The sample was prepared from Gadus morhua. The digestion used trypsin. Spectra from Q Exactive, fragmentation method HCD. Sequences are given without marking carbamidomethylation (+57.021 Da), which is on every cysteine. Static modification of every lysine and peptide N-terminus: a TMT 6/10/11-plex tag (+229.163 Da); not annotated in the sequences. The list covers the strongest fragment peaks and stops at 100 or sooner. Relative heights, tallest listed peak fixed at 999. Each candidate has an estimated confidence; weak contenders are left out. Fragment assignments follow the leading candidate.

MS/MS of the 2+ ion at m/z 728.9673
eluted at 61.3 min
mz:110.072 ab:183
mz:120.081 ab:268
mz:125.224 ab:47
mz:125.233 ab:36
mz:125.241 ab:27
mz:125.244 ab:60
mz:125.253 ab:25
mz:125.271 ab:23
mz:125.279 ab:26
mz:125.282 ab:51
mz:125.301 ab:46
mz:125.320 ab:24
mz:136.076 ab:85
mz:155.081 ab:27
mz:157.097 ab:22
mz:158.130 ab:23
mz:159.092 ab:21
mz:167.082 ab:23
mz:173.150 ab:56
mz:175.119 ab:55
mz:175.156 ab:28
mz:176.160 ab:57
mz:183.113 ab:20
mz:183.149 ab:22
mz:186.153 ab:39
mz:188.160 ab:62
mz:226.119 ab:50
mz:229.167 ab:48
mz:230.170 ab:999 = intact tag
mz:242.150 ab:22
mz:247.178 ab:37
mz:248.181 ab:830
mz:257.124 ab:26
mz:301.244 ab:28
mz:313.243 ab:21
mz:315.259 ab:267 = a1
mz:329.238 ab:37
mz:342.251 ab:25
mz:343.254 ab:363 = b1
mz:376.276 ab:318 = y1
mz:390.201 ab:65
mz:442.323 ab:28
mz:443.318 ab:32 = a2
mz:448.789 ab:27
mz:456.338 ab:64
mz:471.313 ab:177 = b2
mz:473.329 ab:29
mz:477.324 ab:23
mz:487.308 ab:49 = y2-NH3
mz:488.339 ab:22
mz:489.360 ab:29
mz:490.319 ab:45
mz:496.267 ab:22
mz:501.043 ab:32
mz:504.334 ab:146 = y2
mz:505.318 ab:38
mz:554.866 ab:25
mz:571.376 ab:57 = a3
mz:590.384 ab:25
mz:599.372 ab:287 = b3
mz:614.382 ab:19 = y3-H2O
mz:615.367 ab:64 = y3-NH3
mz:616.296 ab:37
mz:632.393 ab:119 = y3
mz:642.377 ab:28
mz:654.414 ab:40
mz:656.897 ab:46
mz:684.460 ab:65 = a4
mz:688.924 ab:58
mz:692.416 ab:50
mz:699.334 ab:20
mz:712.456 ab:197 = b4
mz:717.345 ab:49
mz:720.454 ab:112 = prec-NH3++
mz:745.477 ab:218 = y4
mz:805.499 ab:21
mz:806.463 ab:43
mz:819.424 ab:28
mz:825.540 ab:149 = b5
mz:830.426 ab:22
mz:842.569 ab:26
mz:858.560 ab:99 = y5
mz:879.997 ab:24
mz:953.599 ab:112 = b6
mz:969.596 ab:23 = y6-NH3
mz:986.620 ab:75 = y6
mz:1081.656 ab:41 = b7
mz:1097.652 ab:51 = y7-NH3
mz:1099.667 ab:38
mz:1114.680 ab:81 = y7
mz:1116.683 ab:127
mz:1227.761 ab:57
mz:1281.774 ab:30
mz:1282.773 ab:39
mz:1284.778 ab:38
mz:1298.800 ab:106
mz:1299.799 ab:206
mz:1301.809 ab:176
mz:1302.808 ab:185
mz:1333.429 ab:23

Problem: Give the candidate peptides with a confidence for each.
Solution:
- LQQILQQK (99%)